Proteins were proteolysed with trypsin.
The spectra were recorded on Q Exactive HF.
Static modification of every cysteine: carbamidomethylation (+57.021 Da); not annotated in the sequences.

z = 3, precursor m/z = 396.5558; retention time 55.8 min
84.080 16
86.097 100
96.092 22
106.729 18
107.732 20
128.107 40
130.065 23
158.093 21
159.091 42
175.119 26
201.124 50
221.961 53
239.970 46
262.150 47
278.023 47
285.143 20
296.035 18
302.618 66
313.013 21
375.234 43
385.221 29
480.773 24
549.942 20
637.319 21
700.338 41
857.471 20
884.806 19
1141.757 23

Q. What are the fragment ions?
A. 175.119 y1 +R; 262.150 y2 +S; 375.234 y3 +I; 385.221 b3 +DIR; 700.338 b5 +WE; 158.093 y1-NH3; 201.124 a2; 86.097 immonium L/I; 159.091 immonium W

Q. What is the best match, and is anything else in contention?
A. DIRWELISR (confidence 99%)